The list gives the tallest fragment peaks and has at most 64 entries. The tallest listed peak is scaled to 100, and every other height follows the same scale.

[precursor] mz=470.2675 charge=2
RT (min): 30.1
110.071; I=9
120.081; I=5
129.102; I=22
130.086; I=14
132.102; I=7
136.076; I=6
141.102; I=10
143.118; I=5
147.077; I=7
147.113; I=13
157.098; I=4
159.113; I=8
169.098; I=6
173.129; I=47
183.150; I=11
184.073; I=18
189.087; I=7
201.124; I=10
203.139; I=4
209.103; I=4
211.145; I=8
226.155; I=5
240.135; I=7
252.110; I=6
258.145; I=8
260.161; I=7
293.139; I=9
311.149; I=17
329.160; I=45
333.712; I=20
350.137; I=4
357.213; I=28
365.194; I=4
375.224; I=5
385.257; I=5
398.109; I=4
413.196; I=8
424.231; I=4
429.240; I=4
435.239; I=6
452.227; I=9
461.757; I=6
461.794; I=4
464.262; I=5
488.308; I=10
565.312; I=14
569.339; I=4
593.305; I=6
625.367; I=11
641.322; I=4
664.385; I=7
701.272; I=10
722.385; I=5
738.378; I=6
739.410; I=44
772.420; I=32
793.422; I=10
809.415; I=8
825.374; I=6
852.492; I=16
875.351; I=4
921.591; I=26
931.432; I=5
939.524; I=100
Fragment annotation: 939.524 -> parent+, 173.129 -> a2+, 739.410 -> y6+, 357.213 -> y3-H2O+, 129.102 -> y1-H2O+, 852.492 -> y7+, 130.086 -> y1-NH3+, 565.312 -> b5+, 147.113 -> y1+, 625.367 -> y5+, 793.422 -> b7+, 488.308 -> y4+, 201.124 -> b2+, 110.071 -> immonium H, 452.227 -> b4+, 258.145 -> y2-H2O+, 664.385 -> b6+, 461.757 -> parent-NH3++, 375.224 -> y3+, 464.262 -> internal-NHIV, 722.385 -> y6-NH3+, 365.194 -> internal-LNH, 424.231 -> a4+
Suggested sequence: SLNHIVEK (very high)
Formula: C41H70N12O13 | Share of listed intensity explained: 52% | Observed mass: 938.520 Da

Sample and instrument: The sample was obtained from Homo sapiens. Sample details: material: primary tumor tissue (colon); clinical group: gastrointestinal stromal tumor; extract: HLA class I peptides (W6/32 immunoprecipitation). Protease treatment was omitted before the peptides were measured. MS instrument: Orbitrap Ascend.